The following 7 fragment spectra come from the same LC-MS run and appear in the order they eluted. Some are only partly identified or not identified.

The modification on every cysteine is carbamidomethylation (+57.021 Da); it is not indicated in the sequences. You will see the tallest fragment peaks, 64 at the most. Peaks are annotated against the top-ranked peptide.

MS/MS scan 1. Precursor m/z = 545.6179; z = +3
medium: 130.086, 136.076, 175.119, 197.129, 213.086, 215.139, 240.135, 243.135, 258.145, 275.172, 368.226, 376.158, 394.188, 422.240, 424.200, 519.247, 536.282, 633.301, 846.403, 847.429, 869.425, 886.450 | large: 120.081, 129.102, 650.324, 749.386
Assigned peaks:
275.17 y(2) +QK
422.24 y(3) +F
536.28 y(4) +N
650.32 y(5) +N
749.39 y(6) +V
129.10 b(2)++ +KK
886.45 b(7)
130.09 y(1)-NH3
258.15 y(2)-NH3
633.30 y(5)-NH3
368.23 b(3)-H2O
869.43 b(7)-NH3
215.14 internal-EL-CO
243.14 internal-EL
376.16 internal-NNF
120.08 imm F
Likeliest peptide: KKELEEEVNNFQK
Reliability: 0.99
Other contenders: none
Bonds covered: 6 of 12
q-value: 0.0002
Source protein: Septin-11 (SEPTIN11, Q9NVA2)
Position in protein: 385-397

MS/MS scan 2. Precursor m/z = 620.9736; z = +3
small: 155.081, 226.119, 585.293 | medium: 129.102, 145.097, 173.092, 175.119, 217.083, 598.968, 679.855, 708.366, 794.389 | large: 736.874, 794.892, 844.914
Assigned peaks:
175.12 y(1) +R
679.86 y(12)++
708.37 y(13)++ +G
736.87 y(14)++ +G
794.39 y(15)++ +D
844.91 y(16)++ +T
173.09 b(2) +AT
155.08 b(2)-H2O
145.10 a(2)
217.08 internal-TD
794.89 y(15)++ isotope
Likeliest peptide: ATTDGGDGTSSEQIRIPR
Reliability: 0.90
Other contenders: none
Bonds covered: 6 of 17
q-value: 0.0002

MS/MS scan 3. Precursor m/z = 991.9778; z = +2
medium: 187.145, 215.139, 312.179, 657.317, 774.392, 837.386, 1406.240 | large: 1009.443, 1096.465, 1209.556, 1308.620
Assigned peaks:
837.39 y(8)
1009.44 y(10) +GD
1096.47 y(11) +S
1209.56 y(12) +I
1308.62 y(13) +V
215.14 b(2) +TL
774.39 b(8)
657.32 b(7)-H2O
187.15 a(2)
Likeliest peptide: TLTSSGQVISGDACAATSTR
Reliability: 0.90
Other contenders: none
Bonds covered: 6 of 19
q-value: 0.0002
Source protein: Kinesin-like protein KIF21B (KIF21B, O75037)
Position in protein: 1385-1404

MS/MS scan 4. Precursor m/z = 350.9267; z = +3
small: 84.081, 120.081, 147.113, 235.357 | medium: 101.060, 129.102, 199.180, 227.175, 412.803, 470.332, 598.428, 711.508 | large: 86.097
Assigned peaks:
147.11 y(1) +K
470.33 y(4) +PII
598.43 y(5) +K
711.51 y(6) +L
412.80 y(7)++ +L
227.18 b(2) +II
129.10 y(1)-H2O
199.18 a(2)
84.08 imm K-NH3
86.10 imm L/I
Likeliest peptide: IILLKPIIK
Reliability: 0.99
Other contenders: none
Bonds covered: 5 of 8
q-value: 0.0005
Source protein: Cytoskeleton-associated protein 5 (CKAP5, Q14008)
Position in protein: 159-167

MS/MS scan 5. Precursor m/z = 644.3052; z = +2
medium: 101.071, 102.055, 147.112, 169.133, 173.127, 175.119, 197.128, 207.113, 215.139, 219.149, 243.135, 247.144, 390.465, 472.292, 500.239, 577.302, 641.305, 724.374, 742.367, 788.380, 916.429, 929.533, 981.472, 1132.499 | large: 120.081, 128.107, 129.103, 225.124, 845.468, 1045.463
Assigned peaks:
147.11 y(1) +K
788.38 y(6)
916.43 y(7) +Q
1045.46 y(8) +E
243.14 b(2) +LE
500.24 b(4) +EQ
129.10 y(1)-H2O
225.12 b(2)-H2O
215.14 a(2)
101.07 imm Q
102.06 imm E
Likeliest peptide: LEEQKCHSEK
Reliability: 0.90
Other contenders: none
Bonds covered: 4 of 9
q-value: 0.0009
Source protein: Tripartite motif-containing protein 59 (Trim59, Q922Y2)
Position in protein: 167-176

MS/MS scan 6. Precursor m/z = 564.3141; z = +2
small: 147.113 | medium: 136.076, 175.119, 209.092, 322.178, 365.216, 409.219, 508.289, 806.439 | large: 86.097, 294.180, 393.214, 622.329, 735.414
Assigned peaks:
175.12 y(1) +R
409.22 y(3) +AY
508.29 y(4) +V
622.33 y(5) +N
735.41 y(6) +L
209.09 b(2) +[-17.0265]-QP
322.18 b(3) +L
393.21 b(4) +A
294.18 a(3)
365.22 a(4)
86.10 imm L/I
136.08 imm Y
Likeliest peptide: [-17.0265]-QPLALNVAYR
Reliability: 0.99
Other contenders: none
Bonds covered: 7 of 9
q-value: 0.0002
Source protein: Interleukin enhancer-binding factor 2 (ILF2, Q12905)
Position in protein: 260-269

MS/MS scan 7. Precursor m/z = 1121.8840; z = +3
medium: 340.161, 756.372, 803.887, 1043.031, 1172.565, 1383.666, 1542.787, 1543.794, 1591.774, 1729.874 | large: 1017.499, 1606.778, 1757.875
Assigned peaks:
1017.50 y(8)
1606.78 y(13)
803.89 y(13)++
1172.57 b(11)
1383.67 b(13) +PN
756.37 b(14)++ +Q
1757.88 b(16) +FV
1542.79 y(26)-H2O++
1729.87 a(16)
340.16 internal-PNQ
Likeliest peptide: SSSGMPIRIENPNQFVPLYTDPQEVLEM[+15.9949]R
Reliability: 0.60
Other contenders: none

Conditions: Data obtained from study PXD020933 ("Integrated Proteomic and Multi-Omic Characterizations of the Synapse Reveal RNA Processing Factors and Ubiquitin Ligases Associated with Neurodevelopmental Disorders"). Species listed for the study: Homo sapiens and Mus musculus. Sample conditions: material: fetal cortex; time: third trimester; extract: postsynaptic density fraction. Enzyme: trypsin. How were the spectra acquired? On Q Exactive, using HCD.